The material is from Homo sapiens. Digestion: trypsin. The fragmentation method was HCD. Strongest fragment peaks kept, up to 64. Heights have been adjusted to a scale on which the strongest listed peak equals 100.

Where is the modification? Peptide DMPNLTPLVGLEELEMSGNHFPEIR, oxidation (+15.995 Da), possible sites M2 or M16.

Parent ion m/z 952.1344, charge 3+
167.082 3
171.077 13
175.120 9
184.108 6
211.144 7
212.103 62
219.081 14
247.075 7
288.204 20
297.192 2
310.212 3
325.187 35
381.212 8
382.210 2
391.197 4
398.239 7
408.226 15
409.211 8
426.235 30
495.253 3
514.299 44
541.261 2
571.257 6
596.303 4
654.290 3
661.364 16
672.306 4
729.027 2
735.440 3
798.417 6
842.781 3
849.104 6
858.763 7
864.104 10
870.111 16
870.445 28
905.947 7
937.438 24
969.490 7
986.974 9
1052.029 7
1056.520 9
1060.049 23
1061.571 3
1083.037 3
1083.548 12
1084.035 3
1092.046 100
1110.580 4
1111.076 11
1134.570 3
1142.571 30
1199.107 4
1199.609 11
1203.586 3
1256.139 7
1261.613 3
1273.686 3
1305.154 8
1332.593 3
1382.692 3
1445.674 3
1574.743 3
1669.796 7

The site is M16: DMPNLTPLVGLEELEM[+15.9949]SGNHFPEIR. Looking at y16++ at 937.438, y19++ at 1092.046 and y20++ at 1142.571, the match is with M16, not with M2.

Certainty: firm, 99%
Interpreted peaks: {"y1": 175.120, "y2": 288.204, "y4": 514.299, "y5": 661.364, "y6": 798.417, "y8": 969.490, "y9": 1056.520, "y11": 1332.593, "y12": 1445.674, "y13": 1574.743, "y16++": 937.438, "y17++": 986.974, "y19++": 1092.046, "y20++": 1142.571, "y21++": 1199.107, "y22++": 1256.139, "y23+++": 870.111, "b2": 247.075, "b5": 571.257, "b6": 672.306, "y6-NH3++": 391.197, "y19-CH4SO++": 1060.049, "y19-H2O++": 1083.037, "y19-NH3++": 1083.548, "b6-H2O": 654.290, "b11-NH3": 1134.570, "a2": 219.081, "int. PN-CO": 184.108, "int. PL": 211.144, "int. PN": 212.103, "int. PLV": 310.212, "int. PNL": 325.187, "int. PNLT": 426.235, "y23+++ isotope": 870.445, "y21++ isotope": 1199.609}